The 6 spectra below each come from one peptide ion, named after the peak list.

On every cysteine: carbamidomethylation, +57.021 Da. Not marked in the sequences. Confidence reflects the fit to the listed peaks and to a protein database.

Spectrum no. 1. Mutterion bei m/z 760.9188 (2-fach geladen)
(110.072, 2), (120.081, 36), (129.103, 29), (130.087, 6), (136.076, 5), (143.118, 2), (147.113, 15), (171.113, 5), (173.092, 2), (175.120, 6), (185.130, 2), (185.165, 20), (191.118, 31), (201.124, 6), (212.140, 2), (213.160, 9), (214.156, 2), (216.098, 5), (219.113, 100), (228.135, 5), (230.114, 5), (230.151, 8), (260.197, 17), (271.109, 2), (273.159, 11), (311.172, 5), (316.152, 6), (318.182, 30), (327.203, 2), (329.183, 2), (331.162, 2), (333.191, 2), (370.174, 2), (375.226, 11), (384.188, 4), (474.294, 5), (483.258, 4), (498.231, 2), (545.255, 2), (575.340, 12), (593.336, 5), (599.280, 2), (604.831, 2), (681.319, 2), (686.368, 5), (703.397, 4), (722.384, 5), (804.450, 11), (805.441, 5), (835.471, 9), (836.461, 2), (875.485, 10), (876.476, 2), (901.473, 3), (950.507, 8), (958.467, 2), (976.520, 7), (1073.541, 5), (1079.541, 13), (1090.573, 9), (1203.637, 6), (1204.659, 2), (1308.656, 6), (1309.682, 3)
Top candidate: FAVLNTATQTVDIK
Match confidence: confident
Peak identities: b(2)+ (219.113), imm F (120.081), a(2)+ (191.118), b(3)+ (318.182), y(1)-H2O+ (129.103), VL-CO internal (185.165), y(2)+ (260.197), y(1)+ (147.113), y(5)+ (575.340), y(7)+ (804.450), y(3)+ (375.226), y(8)+ (875.485), y(10)+ (1090.573), VL internal (213.160), TV internal (201.124), TVD internal (316.152), y(1)-NH3+ (130.087), y(4)+ (474.294), NT internal (216.098), y(10)-NH3+ (1073.541), LN internal (228.135), TQ internal (230.114), y(6)-NH3+ (686.368), LNT-H2O internal (311.172), AV internal (171.113), y(6)+ (703.397), AV-CO internal (143.118), VLN internal (327.203), LNT internal (329.183), TA internal (173.092), TQT internal (331.162)

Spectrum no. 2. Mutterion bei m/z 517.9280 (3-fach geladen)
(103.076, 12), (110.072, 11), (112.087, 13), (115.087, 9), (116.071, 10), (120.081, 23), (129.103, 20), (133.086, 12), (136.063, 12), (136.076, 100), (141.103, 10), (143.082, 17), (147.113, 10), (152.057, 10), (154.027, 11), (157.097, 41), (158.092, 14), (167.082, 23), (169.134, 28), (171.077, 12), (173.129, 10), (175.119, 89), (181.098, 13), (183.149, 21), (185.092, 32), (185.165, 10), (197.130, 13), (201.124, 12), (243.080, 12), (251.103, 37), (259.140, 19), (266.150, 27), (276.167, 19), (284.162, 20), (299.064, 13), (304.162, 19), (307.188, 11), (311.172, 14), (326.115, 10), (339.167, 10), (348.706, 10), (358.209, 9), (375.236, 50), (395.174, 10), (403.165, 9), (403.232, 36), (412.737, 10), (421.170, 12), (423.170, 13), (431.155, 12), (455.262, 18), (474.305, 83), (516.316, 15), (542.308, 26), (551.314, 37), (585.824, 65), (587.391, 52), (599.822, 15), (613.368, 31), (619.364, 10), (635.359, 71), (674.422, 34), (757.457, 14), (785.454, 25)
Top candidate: SPVS[Phospho]PASARPLSFR
Match confidence: probable
Peak identities: y(1)+ (175.119), y(12)-H3PO4++ (635.359), y(11)-H3PO4++ (585.824), a(2)+ (157.097), y(10)++ (551.314), b(2)+ (185.092), b(3)-H2O+ (266.150), y(10)-H2O++ (542.308), b(2)-H2O+ (167.082), imm F (120.081), b(3)+ (284.162), y(1)-NH3+ (158.092), y(6)-H2O+ (757.457), imm R-NH3 (112.087), y(5)+ (619.364)

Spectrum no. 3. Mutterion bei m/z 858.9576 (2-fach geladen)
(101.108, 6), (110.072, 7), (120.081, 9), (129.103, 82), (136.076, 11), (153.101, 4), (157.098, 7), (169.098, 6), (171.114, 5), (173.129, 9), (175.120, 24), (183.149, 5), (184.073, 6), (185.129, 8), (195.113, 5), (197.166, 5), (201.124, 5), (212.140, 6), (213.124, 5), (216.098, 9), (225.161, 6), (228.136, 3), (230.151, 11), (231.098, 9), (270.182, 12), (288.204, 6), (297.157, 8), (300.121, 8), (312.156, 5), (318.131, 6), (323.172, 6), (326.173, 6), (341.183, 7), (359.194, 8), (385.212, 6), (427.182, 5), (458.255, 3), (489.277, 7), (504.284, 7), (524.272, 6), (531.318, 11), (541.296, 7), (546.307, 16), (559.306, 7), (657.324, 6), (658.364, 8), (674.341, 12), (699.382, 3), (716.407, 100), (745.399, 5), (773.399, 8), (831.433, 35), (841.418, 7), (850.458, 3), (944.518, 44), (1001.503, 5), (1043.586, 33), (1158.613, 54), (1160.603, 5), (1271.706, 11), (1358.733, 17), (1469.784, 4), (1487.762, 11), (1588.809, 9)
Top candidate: KTESIDVLDGLGSNIR
Match confidence: confident
Peak identities: y(7)+ (716.407), y(11)+ (1158.613), y(9)+ (944.518), y(8)+ (831.433), y(10)+ (1043.586), y(1)+ (175.120), y(13)+ (1358.733), y(5)+ (546.307), b(6)+ (674.341), b(2)+ (230.151), y(14)+ (1487.762), y(12)+ (1271.706), a(5)+ (531.318), y(15)+ (1588.809), TE internal (231.098), SI-CO internal (173.129), b(7)+ (773.399), TES-H2O internal (300.121), b(3)+ (359.194), y(4)+ (489.277), b(5)+ (559.306), b(5)-H2O+ (541.296), b(3)-H2O+ (341.183), b(2)-H2O+ (212.140), y(3)-NH3+ (385.212), y(2)+ (288.204), a(1)+ (101.108), TES internal (318.131), b(2)-NH3+ (213.124), b(9)+ (1001.503), SI internal (201.124), GL internal (171.114), y(14)-H2O+ (1469.784), y(7)-NH3+ (699.382), prec-NH3++ (850.458), NI internal (228.136)

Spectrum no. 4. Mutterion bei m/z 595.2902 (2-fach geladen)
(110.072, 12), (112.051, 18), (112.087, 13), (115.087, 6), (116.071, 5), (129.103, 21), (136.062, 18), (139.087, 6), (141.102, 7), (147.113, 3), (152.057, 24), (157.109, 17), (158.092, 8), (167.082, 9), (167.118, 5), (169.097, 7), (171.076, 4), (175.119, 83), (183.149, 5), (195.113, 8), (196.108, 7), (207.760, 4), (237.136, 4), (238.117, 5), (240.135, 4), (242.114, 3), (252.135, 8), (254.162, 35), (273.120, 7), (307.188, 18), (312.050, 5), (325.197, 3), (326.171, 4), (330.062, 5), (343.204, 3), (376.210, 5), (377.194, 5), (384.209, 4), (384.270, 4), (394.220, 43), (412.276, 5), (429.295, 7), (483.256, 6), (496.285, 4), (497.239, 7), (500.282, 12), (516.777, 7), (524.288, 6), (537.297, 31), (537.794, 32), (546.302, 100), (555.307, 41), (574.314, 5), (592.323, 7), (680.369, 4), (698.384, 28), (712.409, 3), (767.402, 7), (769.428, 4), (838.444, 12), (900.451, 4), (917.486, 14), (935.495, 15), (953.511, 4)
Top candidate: RPAS[Phospho]PTPIDR
Match confidence: confident
Peak identities: prec-H3PO4++ (546.302), y(1)+ (175.119), b(4)-H3PO4+ (394.220), b(2)+ (254.162), y(6)+ (698.384), b(3)-H2O+ (307.188), y(1)-H2O+ (157.109), y(9)-H3PO4+ (935.495), b(9)-H3PO4+ (917.486), imm R-NH3 (112.087), y(8)-H3PO4+ (838.444), y(4)+ (500.282), y(1)-NH3+ (158.092), PA internal (169.097), PA-CO internal (141.102), y(7)-H3PO4+ (767.402), y(2)-NH3+ (273.120), b(6)-H3PO4+ (592.323), y(4)-NH3+ (483.256), b(2)-NH3+ (237.136), y(7)-H3PO4++ (384.209), y(6)-H2O+ (680.369), PID internal (326.171), b(3)+ (325.197)

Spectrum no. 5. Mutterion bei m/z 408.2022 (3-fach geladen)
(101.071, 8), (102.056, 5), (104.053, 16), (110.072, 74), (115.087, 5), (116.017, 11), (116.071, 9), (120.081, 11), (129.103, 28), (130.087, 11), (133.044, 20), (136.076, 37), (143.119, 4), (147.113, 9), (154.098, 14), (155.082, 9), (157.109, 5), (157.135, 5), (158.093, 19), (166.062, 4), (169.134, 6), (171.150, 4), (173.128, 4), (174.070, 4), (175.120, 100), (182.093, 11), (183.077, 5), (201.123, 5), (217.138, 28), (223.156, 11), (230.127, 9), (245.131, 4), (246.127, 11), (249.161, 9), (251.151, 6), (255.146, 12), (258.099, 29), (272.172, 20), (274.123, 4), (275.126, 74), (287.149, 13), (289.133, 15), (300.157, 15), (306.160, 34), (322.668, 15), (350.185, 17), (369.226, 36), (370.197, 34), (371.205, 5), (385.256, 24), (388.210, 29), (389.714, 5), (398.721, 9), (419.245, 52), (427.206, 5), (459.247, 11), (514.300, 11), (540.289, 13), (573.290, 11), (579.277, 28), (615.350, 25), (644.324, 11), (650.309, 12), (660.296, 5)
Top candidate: HHIANACLMR
Match confidence: confident
Peak identities: y(1)+ (175.120), imm H (110.072), b(2)+ (275.126), y(3)+ (419.245), b(3)-H2O+ (370.197), y(2)+ (306.160), b(3)+ (388.210), y(4)+ (579.277), LM-CO internal (217.138), imm C(cam) (133.044), y(1)-NH3+ (158.093), imm M (104.053), y(2)-NH3+ (289.133), b(6)++ (322.668), b(5)++ (287.149), y(5)+ (650.309), HI-CO internal (223.156), b(6)+ (644.324), b(5)+ (573.290), b(4)+ (459.247), CL-CO internal (246.127), b(4)++ (230.127), HI internal (251.151), y(1)-H2O+ (157.109), CL internal (274.123), LM internal (245.131)

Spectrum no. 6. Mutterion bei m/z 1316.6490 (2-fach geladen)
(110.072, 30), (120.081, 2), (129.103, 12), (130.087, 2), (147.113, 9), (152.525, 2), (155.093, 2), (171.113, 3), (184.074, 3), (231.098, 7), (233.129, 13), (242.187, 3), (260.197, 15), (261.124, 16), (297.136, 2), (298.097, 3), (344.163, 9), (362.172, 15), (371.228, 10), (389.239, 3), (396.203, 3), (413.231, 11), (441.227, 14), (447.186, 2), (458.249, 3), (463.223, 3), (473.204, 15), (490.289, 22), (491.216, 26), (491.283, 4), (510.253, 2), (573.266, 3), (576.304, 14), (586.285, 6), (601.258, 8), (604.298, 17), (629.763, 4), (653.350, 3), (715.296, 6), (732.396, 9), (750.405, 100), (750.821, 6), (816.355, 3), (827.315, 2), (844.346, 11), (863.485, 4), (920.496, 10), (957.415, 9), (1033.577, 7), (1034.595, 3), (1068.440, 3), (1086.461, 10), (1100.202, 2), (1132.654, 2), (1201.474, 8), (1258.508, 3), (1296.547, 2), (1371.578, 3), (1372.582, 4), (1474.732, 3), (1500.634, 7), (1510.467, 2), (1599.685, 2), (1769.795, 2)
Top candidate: FGVHCNELEDGIEVIGIPYTELK
Match confidence: confident
Peak identities: y(6)+ (750.405), imm H (110.072), y(4)+ (490.289), PYTEL internal (604.298), PY internal (261.124), y(2)+ (260.197), PYT internal (362.172), b(4)+ (441.227), PY-CO internal (233.129), y(1)-H2O+ (129.103), b(7)+ (844.346), a(4)+ (413.231), y(8)+ (920.496), b(9)+ (1086.461), y(3)-H2O+ (371.228), y(6)-H2O+ (732.396), y(1)+ (147.113), b(8)+ (957.415), b(10)+ (1201.474), b(5)+ (601.258), y(9)+ (1033.577), b(13)+ (1500.634), TE internal (231.098), b(13)++ (750.821), b(6)+ (715.296), b(11)++ (629.763), y(7)+ (863.485), b(12)+ isotope (1372.582), b(9)-H2O+ (1068.440), b(12)+ (1371.578), HC internal (298.097), y(5)+ (653.350), y(3)+ (389.239), b(11)+ (1258.508), GI internal (171.113), y(2)-H2O+ (242.187), b(7)-NH3+ (827.315), b(14)+ (1599.685), b(16)+ (1769.795), imm F (120.081), y(10)+ (1132.654), y(1)-NH3+ (130.087)

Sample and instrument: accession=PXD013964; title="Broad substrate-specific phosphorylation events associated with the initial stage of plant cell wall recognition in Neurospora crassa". Organism: Neurospora crassa. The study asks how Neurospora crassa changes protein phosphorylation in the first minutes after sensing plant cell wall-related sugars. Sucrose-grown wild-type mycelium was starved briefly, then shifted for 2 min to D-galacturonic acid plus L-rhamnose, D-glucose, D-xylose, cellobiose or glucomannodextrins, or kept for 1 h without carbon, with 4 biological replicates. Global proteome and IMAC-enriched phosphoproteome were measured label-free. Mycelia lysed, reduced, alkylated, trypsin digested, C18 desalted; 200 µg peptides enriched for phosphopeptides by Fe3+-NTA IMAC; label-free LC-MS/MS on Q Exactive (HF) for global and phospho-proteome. Proteolysis was carried out with trypsin.